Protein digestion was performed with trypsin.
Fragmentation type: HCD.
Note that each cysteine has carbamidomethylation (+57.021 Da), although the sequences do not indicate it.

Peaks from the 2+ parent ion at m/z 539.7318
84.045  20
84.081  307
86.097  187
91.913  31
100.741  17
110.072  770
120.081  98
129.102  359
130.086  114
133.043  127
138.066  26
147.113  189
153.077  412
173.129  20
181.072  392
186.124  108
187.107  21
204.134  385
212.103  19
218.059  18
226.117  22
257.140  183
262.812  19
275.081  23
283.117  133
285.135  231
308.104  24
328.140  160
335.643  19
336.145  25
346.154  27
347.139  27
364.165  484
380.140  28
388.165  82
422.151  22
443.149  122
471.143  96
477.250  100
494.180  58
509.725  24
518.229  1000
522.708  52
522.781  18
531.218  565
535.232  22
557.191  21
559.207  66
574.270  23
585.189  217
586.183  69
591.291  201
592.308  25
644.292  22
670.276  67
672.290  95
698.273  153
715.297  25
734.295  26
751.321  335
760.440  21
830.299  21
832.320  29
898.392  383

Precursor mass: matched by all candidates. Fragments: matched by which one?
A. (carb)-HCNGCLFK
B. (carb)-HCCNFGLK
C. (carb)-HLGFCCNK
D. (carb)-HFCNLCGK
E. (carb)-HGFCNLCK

Option D.

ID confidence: very high, 99%
Peak annotations: {"147.113": "y(1)", "204.134": "y(2)", "364.165": "y(3)", "477.250": "y(4)", "591.291": "y(5)", "751.321": "y(6)", "898.392": "y(7)", "181.072": "b(1)", "328.140": "b(2)", "715.297": "b(5)", "129.102": "y(1)-H2O", "130.086": "y(1)-NH3", "186.124": "y(2)-H2O", "187.107": "y(2)-NH3", "346.154": "y(3)-H2O", "347.139": "y(3)-NH3", "574.270": "y(5)-NH3", "734.295": "y(6)-NH3", "585.189": "b(4)-NH3", "698.273": "b(5)-NH3", "153.077": "a(1)", "531.218": "precursor-NH3++", "218.059": "internal CG", "275.081": "internal CN", "308.104": "internal FC", "388.165": "internal CNL", "422.151": "internal FCN", "535.232": "internal FCNL", "84.081": "Imm-K-NH3", "86.097": "Imm-L/I", "110.072": "Imm-H", "120.081": "Imm-F", "133.043": "Imm-C(cam)"}